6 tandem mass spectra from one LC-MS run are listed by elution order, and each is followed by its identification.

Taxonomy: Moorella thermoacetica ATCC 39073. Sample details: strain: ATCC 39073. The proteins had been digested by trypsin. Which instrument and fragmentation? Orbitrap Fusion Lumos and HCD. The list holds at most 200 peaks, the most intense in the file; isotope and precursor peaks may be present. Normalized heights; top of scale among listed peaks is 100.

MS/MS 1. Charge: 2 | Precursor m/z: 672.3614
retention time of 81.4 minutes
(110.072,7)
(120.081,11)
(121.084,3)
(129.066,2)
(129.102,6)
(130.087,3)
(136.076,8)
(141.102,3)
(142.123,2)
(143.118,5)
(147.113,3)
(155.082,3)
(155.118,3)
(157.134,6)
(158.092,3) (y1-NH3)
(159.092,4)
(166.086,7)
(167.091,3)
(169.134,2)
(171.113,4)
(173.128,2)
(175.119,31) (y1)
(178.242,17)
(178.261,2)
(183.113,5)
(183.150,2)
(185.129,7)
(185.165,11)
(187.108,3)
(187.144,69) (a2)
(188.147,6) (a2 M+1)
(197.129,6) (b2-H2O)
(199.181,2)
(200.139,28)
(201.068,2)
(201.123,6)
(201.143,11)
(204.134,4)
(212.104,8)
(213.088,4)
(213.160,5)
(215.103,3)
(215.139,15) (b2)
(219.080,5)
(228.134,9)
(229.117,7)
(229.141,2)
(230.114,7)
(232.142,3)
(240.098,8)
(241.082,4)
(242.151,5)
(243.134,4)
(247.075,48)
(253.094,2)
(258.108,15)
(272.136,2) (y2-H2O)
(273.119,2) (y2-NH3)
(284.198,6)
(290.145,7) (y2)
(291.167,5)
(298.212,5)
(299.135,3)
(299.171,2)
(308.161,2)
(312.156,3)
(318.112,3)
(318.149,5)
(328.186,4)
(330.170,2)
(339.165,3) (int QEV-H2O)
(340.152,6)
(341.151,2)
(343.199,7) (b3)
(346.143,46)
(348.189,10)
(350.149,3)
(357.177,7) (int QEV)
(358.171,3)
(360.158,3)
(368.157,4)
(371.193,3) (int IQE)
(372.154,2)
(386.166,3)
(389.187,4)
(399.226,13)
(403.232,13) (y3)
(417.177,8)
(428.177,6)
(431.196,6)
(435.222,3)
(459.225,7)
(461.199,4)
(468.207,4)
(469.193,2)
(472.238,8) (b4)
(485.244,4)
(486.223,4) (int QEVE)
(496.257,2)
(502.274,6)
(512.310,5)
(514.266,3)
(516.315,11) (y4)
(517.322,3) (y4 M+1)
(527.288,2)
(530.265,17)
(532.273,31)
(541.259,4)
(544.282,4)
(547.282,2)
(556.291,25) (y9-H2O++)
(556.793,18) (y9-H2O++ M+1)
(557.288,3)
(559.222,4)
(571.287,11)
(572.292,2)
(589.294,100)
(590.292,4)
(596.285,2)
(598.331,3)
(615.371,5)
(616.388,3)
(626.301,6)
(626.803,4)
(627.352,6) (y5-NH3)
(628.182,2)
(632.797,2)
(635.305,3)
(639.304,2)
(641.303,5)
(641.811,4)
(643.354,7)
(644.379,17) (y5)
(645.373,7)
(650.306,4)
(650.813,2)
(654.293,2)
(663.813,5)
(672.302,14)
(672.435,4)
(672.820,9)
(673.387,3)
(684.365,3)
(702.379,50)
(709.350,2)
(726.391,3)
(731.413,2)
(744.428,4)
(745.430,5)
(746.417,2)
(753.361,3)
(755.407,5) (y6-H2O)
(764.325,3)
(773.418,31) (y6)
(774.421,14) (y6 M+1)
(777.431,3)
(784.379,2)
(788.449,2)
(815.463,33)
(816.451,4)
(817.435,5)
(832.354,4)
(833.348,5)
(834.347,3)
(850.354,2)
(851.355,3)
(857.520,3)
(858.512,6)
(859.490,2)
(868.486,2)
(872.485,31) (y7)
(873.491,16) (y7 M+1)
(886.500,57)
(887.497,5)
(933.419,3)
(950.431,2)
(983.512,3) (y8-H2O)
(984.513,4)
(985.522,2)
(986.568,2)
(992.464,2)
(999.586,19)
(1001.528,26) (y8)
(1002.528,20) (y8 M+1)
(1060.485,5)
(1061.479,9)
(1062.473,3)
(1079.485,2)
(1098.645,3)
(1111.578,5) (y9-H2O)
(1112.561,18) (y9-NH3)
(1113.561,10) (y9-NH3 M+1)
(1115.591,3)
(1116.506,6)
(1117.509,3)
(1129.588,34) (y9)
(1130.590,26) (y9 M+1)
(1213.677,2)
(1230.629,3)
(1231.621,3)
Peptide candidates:
1) TIQEVEQILDR [99%]

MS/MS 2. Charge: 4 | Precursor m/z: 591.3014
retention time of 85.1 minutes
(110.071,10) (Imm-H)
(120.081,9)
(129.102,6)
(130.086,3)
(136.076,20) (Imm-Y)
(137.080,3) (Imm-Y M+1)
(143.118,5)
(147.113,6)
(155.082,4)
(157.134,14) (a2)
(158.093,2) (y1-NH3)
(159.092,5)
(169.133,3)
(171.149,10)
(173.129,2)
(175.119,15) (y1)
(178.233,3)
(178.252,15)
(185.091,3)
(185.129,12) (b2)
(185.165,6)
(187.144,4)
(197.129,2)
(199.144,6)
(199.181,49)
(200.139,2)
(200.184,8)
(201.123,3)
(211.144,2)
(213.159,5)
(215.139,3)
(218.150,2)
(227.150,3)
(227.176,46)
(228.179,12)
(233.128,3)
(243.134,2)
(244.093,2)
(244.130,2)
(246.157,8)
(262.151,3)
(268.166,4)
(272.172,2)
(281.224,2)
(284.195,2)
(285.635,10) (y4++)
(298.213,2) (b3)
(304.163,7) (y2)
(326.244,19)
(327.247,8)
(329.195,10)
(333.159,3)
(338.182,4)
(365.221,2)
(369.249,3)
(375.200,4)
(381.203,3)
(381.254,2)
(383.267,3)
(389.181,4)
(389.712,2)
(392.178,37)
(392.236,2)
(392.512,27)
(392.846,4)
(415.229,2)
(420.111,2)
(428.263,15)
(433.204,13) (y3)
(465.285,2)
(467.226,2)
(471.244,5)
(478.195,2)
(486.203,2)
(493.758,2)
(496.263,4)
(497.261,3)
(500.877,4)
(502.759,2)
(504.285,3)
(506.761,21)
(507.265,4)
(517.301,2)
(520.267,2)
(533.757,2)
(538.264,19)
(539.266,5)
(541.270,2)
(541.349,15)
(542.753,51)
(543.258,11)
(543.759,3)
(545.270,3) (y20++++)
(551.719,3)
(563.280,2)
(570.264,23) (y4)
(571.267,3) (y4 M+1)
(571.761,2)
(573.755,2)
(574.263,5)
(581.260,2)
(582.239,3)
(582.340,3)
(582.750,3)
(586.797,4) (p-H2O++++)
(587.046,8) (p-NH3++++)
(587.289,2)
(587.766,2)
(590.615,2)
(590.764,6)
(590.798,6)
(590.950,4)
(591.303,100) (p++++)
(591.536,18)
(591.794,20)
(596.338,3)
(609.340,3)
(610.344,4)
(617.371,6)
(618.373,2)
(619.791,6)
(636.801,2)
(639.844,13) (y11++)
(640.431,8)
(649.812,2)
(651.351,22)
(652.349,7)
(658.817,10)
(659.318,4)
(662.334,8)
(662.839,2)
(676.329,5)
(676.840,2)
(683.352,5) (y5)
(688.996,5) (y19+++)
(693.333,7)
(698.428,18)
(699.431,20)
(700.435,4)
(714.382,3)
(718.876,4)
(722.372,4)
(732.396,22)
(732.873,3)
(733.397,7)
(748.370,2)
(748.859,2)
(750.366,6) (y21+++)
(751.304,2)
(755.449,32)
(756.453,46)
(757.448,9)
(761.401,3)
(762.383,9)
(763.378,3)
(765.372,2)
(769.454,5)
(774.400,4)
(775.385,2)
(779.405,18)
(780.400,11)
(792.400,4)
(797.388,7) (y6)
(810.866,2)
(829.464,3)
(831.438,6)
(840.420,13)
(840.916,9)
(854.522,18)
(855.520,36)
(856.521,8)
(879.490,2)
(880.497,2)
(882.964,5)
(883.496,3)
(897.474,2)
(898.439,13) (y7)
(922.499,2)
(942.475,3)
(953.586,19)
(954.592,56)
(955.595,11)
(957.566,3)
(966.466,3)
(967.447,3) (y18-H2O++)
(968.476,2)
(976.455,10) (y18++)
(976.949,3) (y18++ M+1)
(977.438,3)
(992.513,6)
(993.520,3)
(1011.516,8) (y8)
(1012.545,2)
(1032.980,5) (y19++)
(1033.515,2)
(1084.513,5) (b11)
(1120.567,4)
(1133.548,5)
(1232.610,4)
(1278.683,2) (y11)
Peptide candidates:
1) IAIIGGSGVYDPGILTNIHEER with a potassium ion in place of a proton (+37.956 Da); the site is not settled [90%]

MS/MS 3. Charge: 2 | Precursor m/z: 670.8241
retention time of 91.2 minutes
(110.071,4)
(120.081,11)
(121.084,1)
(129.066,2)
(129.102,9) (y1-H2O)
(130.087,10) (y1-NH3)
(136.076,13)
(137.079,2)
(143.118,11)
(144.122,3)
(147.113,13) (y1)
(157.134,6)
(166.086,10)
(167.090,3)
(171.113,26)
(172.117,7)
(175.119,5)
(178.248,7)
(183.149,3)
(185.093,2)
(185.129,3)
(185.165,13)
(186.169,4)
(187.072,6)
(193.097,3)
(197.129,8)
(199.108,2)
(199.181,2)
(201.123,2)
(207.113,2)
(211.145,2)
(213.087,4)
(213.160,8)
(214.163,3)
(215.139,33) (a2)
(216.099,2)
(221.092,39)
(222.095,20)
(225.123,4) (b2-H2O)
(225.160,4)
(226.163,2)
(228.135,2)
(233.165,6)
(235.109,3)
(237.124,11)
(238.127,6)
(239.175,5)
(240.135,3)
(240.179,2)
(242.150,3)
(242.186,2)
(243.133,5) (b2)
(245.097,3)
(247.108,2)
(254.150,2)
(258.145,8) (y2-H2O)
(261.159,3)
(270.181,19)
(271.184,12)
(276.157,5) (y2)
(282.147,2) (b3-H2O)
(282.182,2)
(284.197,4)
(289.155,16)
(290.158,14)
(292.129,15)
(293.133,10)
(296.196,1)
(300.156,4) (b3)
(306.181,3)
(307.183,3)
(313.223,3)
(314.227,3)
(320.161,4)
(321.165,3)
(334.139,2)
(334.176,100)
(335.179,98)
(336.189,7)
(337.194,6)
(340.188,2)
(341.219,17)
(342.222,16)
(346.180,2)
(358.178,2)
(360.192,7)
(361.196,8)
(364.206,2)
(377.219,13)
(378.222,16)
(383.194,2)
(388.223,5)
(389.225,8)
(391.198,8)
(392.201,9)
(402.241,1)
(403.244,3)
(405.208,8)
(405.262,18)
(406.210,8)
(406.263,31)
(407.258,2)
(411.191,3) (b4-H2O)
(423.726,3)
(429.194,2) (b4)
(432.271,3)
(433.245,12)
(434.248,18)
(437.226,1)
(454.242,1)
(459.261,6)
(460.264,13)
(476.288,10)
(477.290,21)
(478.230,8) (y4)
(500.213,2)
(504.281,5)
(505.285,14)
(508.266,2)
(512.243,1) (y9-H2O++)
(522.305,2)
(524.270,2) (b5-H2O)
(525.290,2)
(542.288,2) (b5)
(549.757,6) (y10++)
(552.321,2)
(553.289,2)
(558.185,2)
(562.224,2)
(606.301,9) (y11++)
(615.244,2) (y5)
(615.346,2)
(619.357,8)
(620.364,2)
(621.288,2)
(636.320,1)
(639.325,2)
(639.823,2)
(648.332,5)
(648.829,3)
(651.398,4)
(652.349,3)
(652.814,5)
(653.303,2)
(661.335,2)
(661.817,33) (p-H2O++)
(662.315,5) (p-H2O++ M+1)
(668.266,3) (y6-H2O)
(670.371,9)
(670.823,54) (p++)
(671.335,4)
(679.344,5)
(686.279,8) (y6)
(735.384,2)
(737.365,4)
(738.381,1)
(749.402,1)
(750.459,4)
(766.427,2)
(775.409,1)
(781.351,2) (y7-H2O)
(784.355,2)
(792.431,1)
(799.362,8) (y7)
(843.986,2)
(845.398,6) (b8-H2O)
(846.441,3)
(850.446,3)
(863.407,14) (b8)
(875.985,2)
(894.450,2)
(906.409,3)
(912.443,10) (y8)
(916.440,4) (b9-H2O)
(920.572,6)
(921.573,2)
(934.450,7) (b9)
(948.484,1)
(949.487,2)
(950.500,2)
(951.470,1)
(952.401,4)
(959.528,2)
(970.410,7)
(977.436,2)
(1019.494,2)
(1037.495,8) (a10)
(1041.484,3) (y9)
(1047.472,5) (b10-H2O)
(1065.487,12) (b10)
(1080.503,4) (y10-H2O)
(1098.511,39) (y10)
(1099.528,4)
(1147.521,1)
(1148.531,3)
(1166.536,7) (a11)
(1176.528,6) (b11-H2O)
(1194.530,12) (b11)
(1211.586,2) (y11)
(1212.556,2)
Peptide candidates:
1) EIGELIADAMEK and a sodium ion in place of a proton (+21.982 Da), position not fixed by the fragments [90%]

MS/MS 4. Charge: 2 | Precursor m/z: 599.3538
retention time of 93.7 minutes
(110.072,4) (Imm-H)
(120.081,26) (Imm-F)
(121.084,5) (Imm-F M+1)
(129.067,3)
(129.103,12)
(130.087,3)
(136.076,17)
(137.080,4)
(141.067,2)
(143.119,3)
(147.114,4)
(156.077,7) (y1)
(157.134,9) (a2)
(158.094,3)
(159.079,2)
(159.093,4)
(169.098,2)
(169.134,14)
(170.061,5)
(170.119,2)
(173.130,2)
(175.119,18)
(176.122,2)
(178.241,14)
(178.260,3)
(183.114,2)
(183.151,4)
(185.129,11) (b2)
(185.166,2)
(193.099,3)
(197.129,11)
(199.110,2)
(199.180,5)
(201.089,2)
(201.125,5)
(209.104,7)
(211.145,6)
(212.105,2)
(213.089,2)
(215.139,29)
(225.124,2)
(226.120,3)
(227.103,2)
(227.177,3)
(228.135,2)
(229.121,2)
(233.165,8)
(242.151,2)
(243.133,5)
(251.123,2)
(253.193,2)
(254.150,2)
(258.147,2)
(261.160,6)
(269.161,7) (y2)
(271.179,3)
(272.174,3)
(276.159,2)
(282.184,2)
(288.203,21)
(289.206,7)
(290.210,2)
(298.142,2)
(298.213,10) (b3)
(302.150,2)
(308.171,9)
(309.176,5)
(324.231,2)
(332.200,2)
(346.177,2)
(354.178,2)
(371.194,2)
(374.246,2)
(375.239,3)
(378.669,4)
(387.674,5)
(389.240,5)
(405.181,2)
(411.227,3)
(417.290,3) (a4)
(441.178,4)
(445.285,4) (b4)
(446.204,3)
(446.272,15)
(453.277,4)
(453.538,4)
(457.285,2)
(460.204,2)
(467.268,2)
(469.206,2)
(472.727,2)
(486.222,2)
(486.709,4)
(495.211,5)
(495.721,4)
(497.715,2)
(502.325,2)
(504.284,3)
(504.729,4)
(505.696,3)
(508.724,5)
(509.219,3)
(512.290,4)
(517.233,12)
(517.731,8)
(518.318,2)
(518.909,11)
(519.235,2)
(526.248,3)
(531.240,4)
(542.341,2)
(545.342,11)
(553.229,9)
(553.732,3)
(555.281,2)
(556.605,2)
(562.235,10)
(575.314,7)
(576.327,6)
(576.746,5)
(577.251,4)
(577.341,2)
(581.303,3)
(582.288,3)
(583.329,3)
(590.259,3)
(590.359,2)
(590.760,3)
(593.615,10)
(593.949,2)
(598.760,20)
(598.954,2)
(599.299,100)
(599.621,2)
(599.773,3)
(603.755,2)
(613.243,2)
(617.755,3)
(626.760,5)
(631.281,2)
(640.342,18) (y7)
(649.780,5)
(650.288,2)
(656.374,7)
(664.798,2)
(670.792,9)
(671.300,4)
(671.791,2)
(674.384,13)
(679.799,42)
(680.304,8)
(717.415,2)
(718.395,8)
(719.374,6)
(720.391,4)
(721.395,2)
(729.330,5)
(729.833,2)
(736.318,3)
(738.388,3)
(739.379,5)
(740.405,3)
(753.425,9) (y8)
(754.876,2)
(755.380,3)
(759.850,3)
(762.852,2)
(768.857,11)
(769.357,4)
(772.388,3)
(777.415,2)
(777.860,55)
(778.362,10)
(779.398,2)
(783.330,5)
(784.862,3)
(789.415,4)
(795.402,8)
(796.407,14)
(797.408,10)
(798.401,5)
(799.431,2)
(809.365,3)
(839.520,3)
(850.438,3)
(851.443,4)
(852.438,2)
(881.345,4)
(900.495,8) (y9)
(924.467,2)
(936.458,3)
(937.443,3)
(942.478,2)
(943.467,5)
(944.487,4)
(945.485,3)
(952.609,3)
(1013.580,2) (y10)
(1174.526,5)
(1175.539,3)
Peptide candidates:
1) ALLFLGAGSVIH [95%]

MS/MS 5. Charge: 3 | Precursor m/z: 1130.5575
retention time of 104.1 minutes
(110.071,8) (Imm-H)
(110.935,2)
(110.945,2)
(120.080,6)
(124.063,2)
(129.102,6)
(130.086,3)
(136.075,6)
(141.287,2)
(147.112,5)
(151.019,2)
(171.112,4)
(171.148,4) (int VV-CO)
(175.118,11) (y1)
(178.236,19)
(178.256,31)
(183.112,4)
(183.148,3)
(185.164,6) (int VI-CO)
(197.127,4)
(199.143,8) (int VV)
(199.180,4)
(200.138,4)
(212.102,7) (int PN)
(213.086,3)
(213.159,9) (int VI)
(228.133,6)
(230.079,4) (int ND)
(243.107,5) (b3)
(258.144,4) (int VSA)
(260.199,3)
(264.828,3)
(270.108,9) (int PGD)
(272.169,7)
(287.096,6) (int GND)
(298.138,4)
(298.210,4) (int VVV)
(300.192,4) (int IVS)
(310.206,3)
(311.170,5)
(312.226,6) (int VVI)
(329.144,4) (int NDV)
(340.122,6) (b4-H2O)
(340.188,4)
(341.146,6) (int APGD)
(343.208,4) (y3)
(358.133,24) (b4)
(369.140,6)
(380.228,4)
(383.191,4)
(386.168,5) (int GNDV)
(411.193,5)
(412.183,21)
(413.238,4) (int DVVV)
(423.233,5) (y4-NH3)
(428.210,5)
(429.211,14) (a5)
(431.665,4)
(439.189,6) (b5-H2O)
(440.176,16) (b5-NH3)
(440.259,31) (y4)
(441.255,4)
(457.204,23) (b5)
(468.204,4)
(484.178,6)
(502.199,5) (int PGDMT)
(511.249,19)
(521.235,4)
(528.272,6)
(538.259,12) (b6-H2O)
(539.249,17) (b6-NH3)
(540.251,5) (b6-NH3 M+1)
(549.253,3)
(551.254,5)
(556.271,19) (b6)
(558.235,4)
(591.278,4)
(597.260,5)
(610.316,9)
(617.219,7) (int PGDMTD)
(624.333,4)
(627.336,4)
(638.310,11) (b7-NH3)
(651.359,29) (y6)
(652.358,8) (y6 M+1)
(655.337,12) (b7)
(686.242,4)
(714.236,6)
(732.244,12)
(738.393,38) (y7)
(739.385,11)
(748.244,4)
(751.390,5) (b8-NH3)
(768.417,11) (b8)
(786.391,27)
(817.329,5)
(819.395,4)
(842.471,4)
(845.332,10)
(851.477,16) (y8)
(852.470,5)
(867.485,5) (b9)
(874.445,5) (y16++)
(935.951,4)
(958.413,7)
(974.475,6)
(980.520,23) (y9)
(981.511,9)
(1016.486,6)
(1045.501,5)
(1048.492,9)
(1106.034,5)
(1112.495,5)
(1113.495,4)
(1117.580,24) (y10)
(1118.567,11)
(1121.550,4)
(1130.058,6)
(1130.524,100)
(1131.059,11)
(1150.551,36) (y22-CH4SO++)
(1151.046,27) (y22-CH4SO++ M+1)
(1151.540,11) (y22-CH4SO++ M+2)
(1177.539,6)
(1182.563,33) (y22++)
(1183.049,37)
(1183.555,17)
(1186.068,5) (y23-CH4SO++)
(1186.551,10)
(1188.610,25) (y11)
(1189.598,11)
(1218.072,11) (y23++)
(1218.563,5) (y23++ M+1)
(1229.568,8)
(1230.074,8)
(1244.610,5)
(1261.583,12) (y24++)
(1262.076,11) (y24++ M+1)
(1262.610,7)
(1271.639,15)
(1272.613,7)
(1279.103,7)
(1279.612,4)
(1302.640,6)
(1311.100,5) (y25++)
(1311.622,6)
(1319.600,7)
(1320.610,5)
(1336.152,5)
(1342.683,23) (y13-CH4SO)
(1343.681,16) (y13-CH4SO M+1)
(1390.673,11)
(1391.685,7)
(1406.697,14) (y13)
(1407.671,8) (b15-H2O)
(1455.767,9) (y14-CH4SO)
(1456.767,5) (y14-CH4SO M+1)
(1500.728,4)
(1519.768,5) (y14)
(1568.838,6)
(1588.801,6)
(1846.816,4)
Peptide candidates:
1) AGNDVVVIVSAPGDMTDDLIAM[Oxidation]AHEISPNPPAR selected as M+1 [98%]

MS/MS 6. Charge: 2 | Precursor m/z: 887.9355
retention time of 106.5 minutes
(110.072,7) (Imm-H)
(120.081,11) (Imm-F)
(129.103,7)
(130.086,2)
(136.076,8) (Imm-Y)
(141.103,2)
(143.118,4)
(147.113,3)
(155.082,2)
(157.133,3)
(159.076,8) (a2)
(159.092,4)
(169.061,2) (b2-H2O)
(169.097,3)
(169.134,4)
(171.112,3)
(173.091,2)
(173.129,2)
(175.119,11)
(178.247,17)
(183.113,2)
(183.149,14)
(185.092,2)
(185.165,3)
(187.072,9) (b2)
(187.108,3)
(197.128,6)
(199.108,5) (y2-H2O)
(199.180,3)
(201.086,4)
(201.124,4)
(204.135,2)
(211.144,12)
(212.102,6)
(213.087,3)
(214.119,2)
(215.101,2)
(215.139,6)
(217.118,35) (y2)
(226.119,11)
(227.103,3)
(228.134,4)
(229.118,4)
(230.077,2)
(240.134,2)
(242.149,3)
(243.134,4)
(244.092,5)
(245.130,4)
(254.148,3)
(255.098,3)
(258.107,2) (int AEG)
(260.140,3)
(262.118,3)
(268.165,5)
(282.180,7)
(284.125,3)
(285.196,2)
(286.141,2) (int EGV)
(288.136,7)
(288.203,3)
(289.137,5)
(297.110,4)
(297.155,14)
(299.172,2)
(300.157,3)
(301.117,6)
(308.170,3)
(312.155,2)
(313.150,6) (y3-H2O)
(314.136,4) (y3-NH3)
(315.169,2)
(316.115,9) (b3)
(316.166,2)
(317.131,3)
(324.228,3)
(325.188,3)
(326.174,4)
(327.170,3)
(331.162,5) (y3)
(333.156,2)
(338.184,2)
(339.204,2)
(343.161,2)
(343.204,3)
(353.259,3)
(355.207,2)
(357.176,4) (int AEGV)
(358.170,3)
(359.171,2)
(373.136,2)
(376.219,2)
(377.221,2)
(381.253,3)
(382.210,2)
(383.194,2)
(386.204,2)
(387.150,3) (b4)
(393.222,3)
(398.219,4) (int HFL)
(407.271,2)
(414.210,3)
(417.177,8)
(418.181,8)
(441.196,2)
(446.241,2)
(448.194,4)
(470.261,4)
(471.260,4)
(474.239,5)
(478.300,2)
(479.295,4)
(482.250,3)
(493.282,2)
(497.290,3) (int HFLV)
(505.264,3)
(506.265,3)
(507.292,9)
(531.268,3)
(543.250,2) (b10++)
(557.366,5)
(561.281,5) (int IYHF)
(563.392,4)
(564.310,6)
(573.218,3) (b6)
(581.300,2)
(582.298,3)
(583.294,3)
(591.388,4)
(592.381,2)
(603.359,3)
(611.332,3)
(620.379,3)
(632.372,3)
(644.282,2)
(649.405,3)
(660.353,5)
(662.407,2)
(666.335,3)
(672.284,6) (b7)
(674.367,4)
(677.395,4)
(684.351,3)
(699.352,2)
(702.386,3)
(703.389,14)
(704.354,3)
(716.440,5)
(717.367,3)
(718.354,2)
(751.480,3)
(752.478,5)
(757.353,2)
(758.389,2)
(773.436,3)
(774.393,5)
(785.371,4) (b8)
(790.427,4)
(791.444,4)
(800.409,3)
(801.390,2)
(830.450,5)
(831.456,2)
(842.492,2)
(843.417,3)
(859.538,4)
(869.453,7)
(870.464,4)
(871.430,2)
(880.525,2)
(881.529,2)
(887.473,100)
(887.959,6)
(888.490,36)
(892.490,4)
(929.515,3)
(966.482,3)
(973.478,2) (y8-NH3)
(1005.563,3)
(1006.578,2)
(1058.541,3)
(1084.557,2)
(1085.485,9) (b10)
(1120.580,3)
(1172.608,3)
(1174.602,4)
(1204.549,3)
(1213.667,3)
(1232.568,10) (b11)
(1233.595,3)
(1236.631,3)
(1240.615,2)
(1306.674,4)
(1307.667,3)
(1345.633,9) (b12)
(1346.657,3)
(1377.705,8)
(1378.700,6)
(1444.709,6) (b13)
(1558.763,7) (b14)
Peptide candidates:
1) DAEAEGVIYHFLVNPT [99%]